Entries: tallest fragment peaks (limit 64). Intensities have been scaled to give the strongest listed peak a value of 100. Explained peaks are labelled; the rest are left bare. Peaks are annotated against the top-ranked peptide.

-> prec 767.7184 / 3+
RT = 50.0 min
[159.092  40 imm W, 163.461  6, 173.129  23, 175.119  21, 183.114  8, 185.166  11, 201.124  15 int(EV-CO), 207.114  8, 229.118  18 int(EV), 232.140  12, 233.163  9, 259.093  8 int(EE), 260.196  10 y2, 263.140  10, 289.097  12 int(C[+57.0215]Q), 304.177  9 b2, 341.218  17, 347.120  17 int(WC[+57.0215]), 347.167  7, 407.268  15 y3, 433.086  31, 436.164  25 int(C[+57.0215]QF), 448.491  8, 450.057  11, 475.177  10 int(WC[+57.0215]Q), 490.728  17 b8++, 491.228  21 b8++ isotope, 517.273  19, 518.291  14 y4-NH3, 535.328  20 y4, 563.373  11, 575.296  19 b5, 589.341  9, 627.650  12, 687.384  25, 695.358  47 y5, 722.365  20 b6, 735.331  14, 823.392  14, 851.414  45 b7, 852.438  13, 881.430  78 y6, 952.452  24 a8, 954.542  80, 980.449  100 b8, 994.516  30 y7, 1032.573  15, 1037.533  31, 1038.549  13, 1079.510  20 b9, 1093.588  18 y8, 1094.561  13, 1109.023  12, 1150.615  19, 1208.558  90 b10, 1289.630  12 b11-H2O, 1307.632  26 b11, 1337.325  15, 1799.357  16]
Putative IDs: {"RFPSSFEEVEVLWC[+57.0215]QFLK": "99%"}
Chemical formula: C108H157N25O29S
Matched intensity: 60%
Bond coverage: 13 of 17
Order not fixed by the main ion series: R1-F2, P3-S5, L17-K18

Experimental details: The sample is from Sus scrofa domesticus. Porcine hearts decellularized and processed to ECM hydrogel; bottom-up proteomics digestion; LC-MS/MS on Q Exactive HF. The enzyme used for digestion was trypsin. Fragmentation: HCD; instrument: Q Exactive HF.